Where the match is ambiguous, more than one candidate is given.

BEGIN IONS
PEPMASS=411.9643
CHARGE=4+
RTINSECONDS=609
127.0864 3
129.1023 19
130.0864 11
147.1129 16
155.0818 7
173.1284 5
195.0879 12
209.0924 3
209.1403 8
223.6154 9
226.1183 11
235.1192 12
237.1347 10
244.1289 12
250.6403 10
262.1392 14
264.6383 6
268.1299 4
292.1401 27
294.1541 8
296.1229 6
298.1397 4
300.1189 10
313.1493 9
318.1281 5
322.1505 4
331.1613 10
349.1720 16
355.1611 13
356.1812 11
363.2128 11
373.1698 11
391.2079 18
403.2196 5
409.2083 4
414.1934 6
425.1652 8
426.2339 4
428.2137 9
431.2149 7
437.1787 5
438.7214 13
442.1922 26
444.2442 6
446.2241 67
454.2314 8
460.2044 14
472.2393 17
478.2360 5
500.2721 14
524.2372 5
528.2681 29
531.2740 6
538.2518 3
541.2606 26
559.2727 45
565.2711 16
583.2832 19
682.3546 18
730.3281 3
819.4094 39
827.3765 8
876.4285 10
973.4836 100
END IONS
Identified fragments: 127.09: PG-CO internal; 129.10: y1-H2O; 130.09: y1-NH3; 147.11: y1; 155.08: PG internal; 195.09: GH internal; 209.14: HV-CO internal; 223.62: y4++; 226.12: b2-H2O; 235.12: HP internal; 237.13: HV internal; 244.13: b2; 262.14: y2; 292.14: PGH internal; 294.15: GHV internal; 300.12: PSD internal; 322.15: HPS internal; 331.16: y3-H2O; 349.17: y3; 355.16: b3-H2O; 373.17: b3; 391.21: PGHV internal; 428.21: y4-H2O; 431.21: GHVH internal; 437.18: HPSD internal; 438.72: y8++; 444.24: a4; 446.22: y4; 454.23: b4-H2O; 472.24: b4; 478.24: y9-H2O++; 528.27: PGHVH internal; 531.27: a5; 541.26: b5-H2O; 559.27: b5; 565.27: y5-H2O; 583.28: y5; 682.35: y6; 819.41: y7; 876.43: y8; 973.48: y9
Peptide matches:
* DKEVSIPGHVHPSDK - 99%
PTMs: none
Molecular formula: C71H113N21O24
Matched intensity: 80%
Backbone bonds with an ion: 13 of 14
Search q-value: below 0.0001
Organism: Sordaria macrospora
Neutral mass: 1643.828 Da

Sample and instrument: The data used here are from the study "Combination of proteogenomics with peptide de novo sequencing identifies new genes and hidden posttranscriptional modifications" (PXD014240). The analysed material came from Sordaria macrospora. Experimental condition: strain: R19027 (wild type); genotype: wild type; genome: PRJNA391581; material: mycelium; time: 7 days; medium: BMM liquid medium; method: trypsin digestion, pH 8. Protein digestion was performed with trypsin.